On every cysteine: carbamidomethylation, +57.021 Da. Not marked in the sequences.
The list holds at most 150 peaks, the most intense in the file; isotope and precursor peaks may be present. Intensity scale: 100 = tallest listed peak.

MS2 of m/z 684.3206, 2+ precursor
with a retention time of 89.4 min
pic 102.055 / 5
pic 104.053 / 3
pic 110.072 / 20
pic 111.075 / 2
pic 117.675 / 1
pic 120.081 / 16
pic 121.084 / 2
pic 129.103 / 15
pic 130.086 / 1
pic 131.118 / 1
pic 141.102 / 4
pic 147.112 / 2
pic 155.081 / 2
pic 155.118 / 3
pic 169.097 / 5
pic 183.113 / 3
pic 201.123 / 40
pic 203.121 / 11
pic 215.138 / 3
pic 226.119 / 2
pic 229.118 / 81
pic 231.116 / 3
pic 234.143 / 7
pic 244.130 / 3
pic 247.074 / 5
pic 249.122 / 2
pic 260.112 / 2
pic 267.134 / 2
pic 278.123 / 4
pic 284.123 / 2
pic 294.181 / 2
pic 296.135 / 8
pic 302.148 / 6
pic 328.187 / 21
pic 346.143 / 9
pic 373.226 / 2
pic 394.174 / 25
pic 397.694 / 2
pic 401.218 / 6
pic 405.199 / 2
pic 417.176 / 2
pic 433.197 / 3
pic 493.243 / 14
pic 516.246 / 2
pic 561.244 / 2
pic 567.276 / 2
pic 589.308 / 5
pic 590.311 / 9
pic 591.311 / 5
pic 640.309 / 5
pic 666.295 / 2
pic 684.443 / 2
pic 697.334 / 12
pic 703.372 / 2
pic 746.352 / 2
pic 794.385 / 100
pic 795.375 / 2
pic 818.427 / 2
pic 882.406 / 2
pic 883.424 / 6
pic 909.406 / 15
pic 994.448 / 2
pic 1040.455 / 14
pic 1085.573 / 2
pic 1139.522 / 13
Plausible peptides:
1. VEVMDPGFVCSK	0.99
Modified residues: only the fixed ones
Calculated monoisotopic mass: 1366.6261 Da
Share of listed intensity explained: 78%
Measured neutral mass: 1366.627 Da
Matched peaks: 147.112 [y1 +K], 234.143 [y2 +S], 394.174 [y3 +C], 493.243 [y4 +V], 640.309 [y5 +F], 697.334 [y6 +G], 794.385 [y7 +P], 397.694 [y7++], 909.406 [y8 +D], 1040.455 [y9 +M], 1139.522 [y10 +V], 229.118 [b2 +VE], 328.187 [b3 +V], 129.103 [y1-H2O], 130.086 [y1-NH3], 201.123 [a2], 155.081 [int PG], 203.121 [int VM-CO], 231.116 [int VM], 247.074 [int MD], 302.148 [int PGF], 346.143 [int VMD], 401.218 [int PGFV], 417.176 [int DPGF], 561.244 [int PGFVC], 102.055 [imm. E], 104.053 [imm. M], 120.081 [imm. F], 121.084 [imm. F iso1]

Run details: The sample was digested using trypsin. Note that the instrument was Q Exactive Plus.